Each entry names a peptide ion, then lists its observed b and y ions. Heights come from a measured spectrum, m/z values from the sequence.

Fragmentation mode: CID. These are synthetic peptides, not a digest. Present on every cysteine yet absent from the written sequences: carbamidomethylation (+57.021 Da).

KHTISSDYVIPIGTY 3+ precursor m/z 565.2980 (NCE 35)
mz = 182.081, intensity = 11, ann = y1+ | mz = 283.129, intensity = 3, ann = y2+ | mz = 340.150, intensity = 3, ann = y3+ |
mz = 367.209, intensity = 1, ann = b3+ | mz = 385.196, intensity = 5, ann = b7++ | mz = 466.727, intensity = 15, ann = b8++ |
mz = 480.293, intensity = 2, ann = b4+ | mz = 516.261, intensity = 17, ann = b9++ | mz = 550.287, intensity = 16, ann = y5+ |
mz = 572.803, intensity = 12, ann = b10++ | mz = 621.330, intensity = 10, ann = b11++ | mz = 654.357, intensity = 2, ann = b6+ |
mz = 663.371, intensity = 2, ann = y6+ | mz = 677.872, intensity = 26, ann = b12++ | mz = 706.383, intensity = 16, ann = b13++ |
mz = 756.906, intensity = 100, ann = b14++ | mz = 769.384, intensity = 2, ann = b7+ | mz = 932.447, intensity = 3, ann = b8+ |
mz = 1031.516, intensity = 3, ann = b9+

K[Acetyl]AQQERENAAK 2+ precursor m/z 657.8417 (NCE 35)
mz = 242.150, intensity = 13, ann = b2+ | mz = 289.187, intensity = 16, ann = y3+ | mz = 370.208, intensity = 16, ann = b3+ |
mz = 403.230, intensity = 22, ann = y4+ | mz = 498.267, intensity = 13, ann = b4+ | mz = 513.752, intensity = 60, ann = b8++ |
mz = 532.273, intensity = 18, ann = y5+ | mz = 537.270, intensity = 10, ann = y9++ | mz = 549.270, intensity = 81, ann = b9++ |
mz = 572.789, intensity = 31, ann = y10++ | mz = 584.789, intensity = 18, ann = b10++ | mz = 688.374, intensity = 46, ann = y6+ |
mz = 783.411, intensity = 6, ann = b6+ | mz = 817.416, intensity = 10, ann = y7+ | mz = 912.453, intensity = 37, ann = b7+ |
mz = 945.475, intensity = 36, ann = y8+ | mz = 1026.496, intensity = 19, ann = b8+ | mz = 1073.533, intensity = 28, ann = y9+ |
mz = 1097.533, intensity = 67, ann = b9+ | mz = 1144.571, intensity = 4, ann = y10+ | mz = 1168.571, intensity = 100, ann = b10+

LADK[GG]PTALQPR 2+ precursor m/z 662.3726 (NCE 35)
mz = 272.172, intensity = 12, ann = y2+ | mz = 300.155, intensity = 2, ann = b3+ | mz = 400.230, intensity = 13, ann = y3+ |
mz = 513.314, intensity = 36, ann = y4+ | mz = 542.293, intensity = 44, ann = b4+ | mz = 570.312, intensity = 26, ann = y9++ |
mz = 584.352, intensity = 5, ann = y5+ | mz = 605.831, intensity = 30, ann = y10++ | mz = 639.346, intensity = 2, ann = b5+ |
mz = 685.399, intensity = 4, ann = y6+ | mz = 740.394, intensity = 3, ann = b6+ | mz = 782.452, intensity = 100, ann = y7+ |
mz = 811.431, intensity = 4, ann = b7+ | mz = 924.515, intensity = 11, ann = b8+ | mz = 1024.590, intensity = 2, ann = y8+ |
mz = 1052.573, intensity = 13, ann = b9+ | mz = 1139.617, intensity = 2, ann = y9+

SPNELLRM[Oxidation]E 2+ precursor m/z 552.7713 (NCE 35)
mz = 185.092, intensity = 9, ann = b2+ | mz = 295.096, intensity = 20, ann = y2+ | mz = 299.135, intensity = 5, ann = b3+ |
mz = 339.186, intensity = 2, ann = y5++ | mz = 403.707, intensity = 2, ann = y6++ | mz = 405.727, intensity = 9, ann = b7++ |
mz = 428.178, intensity = 39, ann = b4+ | mz = 451.197, intensity = 100, ann = y3+ | mz = 460.729, intensity = 18, ann = y7++ |
mz = 479.245, intensity = 39, ann = b8++ | mz = 509.255, intensity = 64, ann = y8++ | mz = 541.262, intensity = 32, ann = b5+ |
mz = 564.281, intensity = 77, ann = y4+ | mz = 654.346, intensity = 30, ann = b6+ | mz = 677.365, intensity = 80, ann = y5+ |
mz = 806.408, intensity = 34, ann = y6+ | mz = 810.447, intensity = 36, ann = b7+ | mz = 920.451, intensity = 30, ann = y7+ |
mz = 957.482, intensity = 5, ann = b8+

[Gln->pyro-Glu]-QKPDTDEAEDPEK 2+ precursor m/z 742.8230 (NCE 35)
mz = 240.134, intensity = 10, ann = b2+ | mz = 276.155, intensity = 1, ann = y2+ | mz = 337.187, intensity = 4, ann = b3+ |
mz = 373.208, intensity = 71, ann = y3+ | mz = 452.214, intensity = 17, ann = b4+ | mz = 488.235, intensity = 13, ann = y4+ |
mz = 499.209, intensity = 2, ann = b9++ | mz = 553.262, intensity = 3, ann = b5+ | mz = 617.278, intensity = 6, ann = y5+ |
mz = 623.260, intensity = 44, ann = y11++ | mz = 668.289, intensity = 18, ann = b6+ | mz = 669.770, intensity = 5, ann = b12++ |
mz = 687.307, intensity = 2, ann = y12++ | mz = 688.315, intensity = 19, ann = y6+ | mz = 797.331, intensity = 7, ann = b7+ |
mz = 817.357, intensity = 18, ann = y7+ | mz = 868.368, intensity = 3, ann = b8+ | mz = 932.384, intensity = 17, ann = y8+ |
mz = 997.411, intensity = 13, ann = b9+ | mz = 1033.432, intensity = 29, ann = y9+ | mz = 1112.438, intensity = 100, ann = b10+ |
mz = 1148.459, intensity = 5, ann = y10+ | mz = 1245.512, intensity = 51, ann = y11+ | mz = 1338.533, intensity = 7, ann = b12+

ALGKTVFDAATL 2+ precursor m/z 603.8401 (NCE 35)
mz = 233.150, intensity = 19, ann = y2+ | mz = 304.187, intensity = 4, ann = y3+ | mz = 359.218, intensity = 3, ann = b7++ |
mz = 370.245, intensity = 3, ann = b4+ | mz = 375.224, intensity = 1, ann = y4+ | mz = 452.250, intensity = 3, ann = b9++ |
mz = 471.293, intensity = 6, ann = b5+ | mz = 487.769, intensity = 21, ann = b10++ | mz = 490.251, intensity = 9, ann = y5+ |
mz = 511.779, intensity = 3, ann = y10++ | mz = 538.293, intensity = 100, ann = b11++ | mz = 568.322, intensity = 4, ann = y11++ |
mz = 570.361, intensity = 17, ann = b6+ | mz = 637.319, intensity = 11, ann = y6+ | mz = 717.429, intensity = 16, ann = b7+ |
mz = 736.388, intensity = 1, ann = y7+ | mz = 832.456, intensity = 10, ann = b8+ | mz = 837.435, intensity = 3, ann = y8+ |
mz = 903.493, intensity = 14, ann = b9+ | mz = 974.531, intensity = 54, ann = b10+ | mz = 1022.552, intensity = 9, ann = y10+ |
mz = 1075.578, intensity = 4, ann = b11+

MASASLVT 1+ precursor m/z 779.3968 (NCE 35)
mz = 290.117, intensity = 1, ann = b3+ | mz = 448.186, intensity = 3, ann = b5+ | mz = 490.287, intensity = 1, ann = y5+ |
mz = 561.270, intensity = 24, ann = b6+ | mz = 660.339, intensity = 100, ann = b7+

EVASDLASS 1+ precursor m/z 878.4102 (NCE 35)
mz = 387.187, intensity = 9, ann = b4+ | mz = 492.230, intensity = 2, ann = y5+ | mz = 502.214, intensity = 6, ann = b5+ |
mz = 579.262, intensity = 11, ann = y6+ | mz = 615.298, intensity = 37, ann = b6+ | mz = 650.299, intensity = 30, ann = y7+ |
mz = 686.336, intensity = 100, ann = b7+ | mz = 773.368, intensity = 59, ann = b8+

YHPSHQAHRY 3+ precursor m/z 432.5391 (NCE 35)
mz = 301.130, intensity = 35, ann = b2+ | mz = 338.182, intensity = 3, ann = y2+ | mz = 375.670, intensity = 2, ann = b6++ |
mz = 406.202, intensity = 2, ann = y6++ | mz = 411.188, intensity = 2, ann = b7++ | mz = 449.718, intensity = 2, ann = y7++ |
mz = 475.241, intensity = 2, ann = y3+ | mz = 498.244, intensity = 100, ann = y8++ | mz = 546.278, intensity = 2, ann = y4+ |
mz = 566.773, intensity = 1, ann = y9++ | mz = 622.273, intensity = 1, ann = b5+

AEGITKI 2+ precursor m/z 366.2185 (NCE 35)
mz = 132.102, intensity = 7, ann = y1+ | mz = 201.087, intensity = 48, ann = b2+ | mz = 258.108, intensity = 5, ann = b3+ |
mz = 260.197, intensity = 4, ann = y2+ | mz = 300.671, intensity = 4, ann = b6++ | mz = 330.700, intensity = 2, ann = y6++ |
mz = 361.245, intensity = 6, ann = y3+ | mz = 371.193, intensity = 1, ann = b4+ | mz = 472.240, intensity = 3, ann = b5+ |
mz = 474.329, intensity = 3, ann = y4+ | mz = 531.350, intensity = 100, ann = y5+ | mz = 600.335, intensity = 17, ann = b6+ |
mz = 660.393, intensity = 2, ann = y6+

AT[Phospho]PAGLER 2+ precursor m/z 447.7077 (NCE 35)
mz = 175.119, intensity = 2, ann = y1+ | mz = 253.058, intensity = 39, ann = b2+ | mz = 304.162, intensity = 5, ann = y2+ |
mz = 321.682, intensity = 74, ann = y6++ | mz = 412.189, intensity = 5, ann = y7++ | mz = 417.246, intensity = 3, ann = y3+ |
mz = 421.148, intensity = 8, ann = b4+ | mz = 474.267, intensity = 14, ann = y4+ | mz = 545.304, intensity = 3, ann = y5+ |
mz = 642.357, intensity = 100, ann = y6+